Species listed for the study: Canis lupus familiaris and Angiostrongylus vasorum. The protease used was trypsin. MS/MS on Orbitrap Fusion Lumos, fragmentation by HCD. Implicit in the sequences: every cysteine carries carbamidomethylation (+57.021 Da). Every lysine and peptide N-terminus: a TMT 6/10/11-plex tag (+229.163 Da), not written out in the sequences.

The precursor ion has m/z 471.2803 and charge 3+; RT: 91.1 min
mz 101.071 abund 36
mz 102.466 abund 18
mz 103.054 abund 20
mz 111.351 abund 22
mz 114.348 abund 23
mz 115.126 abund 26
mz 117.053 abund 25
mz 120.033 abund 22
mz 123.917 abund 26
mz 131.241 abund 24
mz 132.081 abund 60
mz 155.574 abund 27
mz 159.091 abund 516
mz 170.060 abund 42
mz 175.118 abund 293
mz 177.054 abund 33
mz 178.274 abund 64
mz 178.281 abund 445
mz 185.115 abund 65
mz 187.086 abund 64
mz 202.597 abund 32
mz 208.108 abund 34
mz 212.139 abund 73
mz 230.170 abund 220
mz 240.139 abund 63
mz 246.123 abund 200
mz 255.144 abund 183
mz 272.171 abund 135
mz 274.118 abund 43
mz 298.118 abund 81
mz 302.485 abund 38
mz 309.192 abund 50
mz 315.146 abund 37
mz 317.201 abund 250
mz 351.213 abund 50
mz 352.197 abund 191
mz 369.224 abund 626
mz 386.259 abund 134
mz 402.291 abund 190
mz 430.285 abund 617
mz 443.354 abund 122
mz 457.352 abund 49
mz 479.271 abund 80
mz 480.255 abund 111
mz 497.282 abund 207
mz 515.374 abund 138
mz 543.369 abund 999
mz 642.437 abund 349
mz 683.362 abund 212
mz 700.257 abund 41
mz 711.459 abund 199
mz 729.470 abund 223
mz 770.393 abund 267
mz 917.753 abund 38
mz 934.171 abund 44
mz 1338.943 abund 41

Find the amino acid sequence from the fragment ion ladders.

Precursor: m/z 471.2803; charge: 3+; neutral mass: 1410.819 Da.

From the C-terminus, the y series, with water plus one proton (19.018) as its origin:
y1 175.118: +156.100 = R
y2 272.171: +97.053 = P
y3 369.224: +97.053 = P
y4 497.282: +128.058 = Q
y5 683.362: +186.080 = W
y6 770.393: +87.031 = S
Remaining mass between the last y ion and MH+: 641.43 = an unassigned stretch

b-ion ladder, read starting at the N-terminus, from a single proton (1.007):
b1 317.201: +316.194 = S with the terminal +229.16
b2 430.285: +113.084 = L/I
b3 543.369: +113.084 = L/I
b4 642.437: +99.068 = V
b5 729.470: +87.033 = S

The peptide comes out as SLLVSWQPPR, calculated mass 1410.819 Da. The ladders do not distinguish L from I.

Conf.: confident, 99%
Fragment annotation: y1 (175.118); y2 (272.171); y3 (369.224); y3^2+ (185.115); y4 (497.282); y5 (683.362); y6 (770.393); b1 (317.201); b2 (430.285); b3 (543.369); b4 (642.437); b5 (729.470); y2-NH3 (255.144); y3-H2O (351.213); y3-NH3 (352.197); y4-H2O (479.271); y4-NH3 (480.255); b5-H2O (711.459); a2 (402.291); a3 (515.374); SW-CO internal (246.123); SW internal (274.118); WQ internal (315.146); Imm-Q (101.071); Imm-W (159.091); tag ion (230.170)